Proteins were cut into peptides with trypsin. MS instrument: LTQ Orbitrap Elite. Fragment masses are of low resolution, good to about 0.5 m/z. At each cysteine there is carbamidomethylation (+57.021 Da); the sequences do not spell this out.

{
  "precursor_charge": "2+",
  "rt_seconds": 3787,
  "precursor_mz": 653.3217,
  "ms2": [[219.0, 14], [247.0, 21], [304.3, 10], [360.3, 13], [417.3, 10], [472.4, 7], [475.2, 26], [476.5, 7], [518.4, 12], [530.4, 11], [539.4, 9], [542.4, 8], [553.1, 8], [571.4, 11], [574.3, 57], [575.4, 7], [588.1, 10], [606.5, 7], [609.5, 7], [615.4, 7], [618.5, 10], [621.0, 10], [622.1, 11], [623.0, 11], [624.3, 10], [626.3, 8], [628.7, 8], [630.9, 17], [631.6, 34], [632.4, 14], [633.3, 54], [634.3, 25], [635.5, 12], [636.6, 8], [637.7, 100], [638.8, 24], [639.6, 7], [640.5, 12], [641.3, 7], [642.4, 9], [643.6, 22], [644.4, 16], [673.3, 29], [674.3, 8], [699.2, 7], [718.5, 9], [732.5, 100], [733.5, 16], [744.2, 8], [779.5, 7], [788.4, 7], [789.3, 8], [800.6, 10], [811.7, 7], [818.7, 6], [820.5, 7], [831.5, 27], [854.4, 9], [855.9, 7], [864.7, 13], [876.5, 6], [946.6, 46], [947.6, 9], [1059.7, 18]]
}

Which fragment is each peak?
- 304.3: y2 +ER
- 417.3: y3 +L
- 518.4: y4 +T
- 633.3: y5 +D
- 732.5: y6 +V
- 831.5: y7 +V
- 946.6: y8 +D
- 1059.7: y9 +L
- 530.4: y9++
- 247.0: b2 +DM
- 360.3: b3 +L
- 475.2: b4 +D
- 574.3: b5 +V
- 673.3: b6 +V
- 788.4: b7 +D
- 615.4: y5-H2O
- 575.4: b5 isotope
- 634.3: y5 isotope
- 674.3: b6 isotope
- 733.5: y6 isotope
- 947.6: y8 isotope

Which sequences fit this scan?
DMLDVVDTLER
Match confidence: confident, 99%

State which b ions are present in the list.
b2, b3, b4, b5, b6 and b7.

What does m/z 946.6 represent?
For m/z 946.6, the assignment is y8: the last 8 residues (DVVDTLER), charge 1+.

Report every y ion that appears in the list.
y2, y3, y4, y5, y6, y7, y8 and y9.

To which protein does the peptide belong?
GrpE protein homolog (Tb06.4M18.480, Q584T9), residues 111 to 121.